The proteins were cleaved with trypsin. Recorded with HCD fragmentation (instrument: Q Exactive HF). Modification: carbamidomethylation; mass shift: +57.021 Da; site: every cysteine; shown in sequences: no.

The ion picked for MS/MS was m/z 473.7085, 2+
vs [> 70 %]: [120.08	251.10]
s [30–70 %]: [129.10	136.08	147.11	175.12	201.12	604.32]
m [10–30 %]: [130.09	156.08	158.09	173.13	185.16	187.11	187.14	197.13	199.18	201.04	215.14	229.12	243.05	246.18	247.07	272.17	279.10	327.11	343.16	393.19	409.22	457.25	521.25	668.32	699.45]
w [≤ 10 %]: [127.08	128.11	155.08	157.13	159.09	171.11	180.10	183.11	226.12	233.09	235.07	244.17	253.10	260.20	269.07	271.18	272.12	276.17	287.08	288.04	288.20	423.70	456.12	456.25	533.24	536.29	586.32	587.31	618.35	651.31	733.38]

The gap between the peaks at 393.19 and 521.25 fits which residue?
That is a gap of 128.06, so it matches glutamine (Q) (residue mass 128.06).

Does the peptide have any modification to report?
Modified: yes (oxidation on M5).

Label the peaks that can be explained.
120.08 -> F immonium | 136.08 -> Y immonium | 158.09 -> y1-NH3 | 175.12 -> y1 | 251.10 -> a2 | 279.10 -> b2 | 393.19 -> y3 | 457.25 -> y4-CH4SO | 521.25 -> y4 | 604.32 -> y5-CH4SO | 668.32 -> y5

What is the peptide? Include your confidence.
* DYFQM[+15.9949]AR (confidence 95%)

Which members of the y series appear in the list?
y1, y3, y4 and y5.

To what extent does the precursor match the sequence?
Calculated m/z 473.7080 implies an error of +1.0 ppm.